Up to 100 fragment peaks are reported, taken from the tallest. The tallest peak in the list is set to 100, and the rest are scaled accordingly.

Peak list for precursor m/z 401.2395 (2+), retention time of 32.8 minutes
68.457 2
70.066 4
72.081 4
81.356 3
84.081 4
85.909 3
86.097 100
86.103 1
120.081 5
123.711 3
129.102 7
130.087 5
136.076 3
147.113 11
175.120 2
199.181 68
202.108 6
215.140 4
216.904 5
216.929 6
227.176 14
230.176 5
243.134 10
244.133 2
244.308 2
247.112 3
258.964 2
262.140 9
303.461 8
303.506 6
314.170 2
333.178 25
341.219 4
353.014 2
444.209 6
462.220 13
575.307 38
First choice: LIIEADK, 0.99
PTMs: none
Formula: C36H64N8O12
Calculated mass: 800.4644 Da
Error: +0.1 ppm
Interpreted peaks: 86.10: immonium L/I, 199.18: a2+, 575.31: y5+, 333.18: y3+, 227.18: b2+, 462.22: y4+, 147.11: y1+, 243.13: internal IE, 262.14: y2+, 129.10: y1-H2O+, 444.21: y4-H2O+, 130.09: y1-NH3+, 215.14: internal IE-CO, 84.08: immonium K-NH3, 314.17: internal IEA, 244.13: y2-H2O+

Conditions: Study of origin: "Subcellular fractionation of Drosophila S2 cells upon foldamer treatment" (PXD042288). The sample material stems from Drosophila melanogaster. Experimental condition: material: cultured cells; medium: Schneider's Drosophila medium; time: 48 h. Cleavage enzyme: trypsin. These are HCD spectra acquired on Q Exactive HF.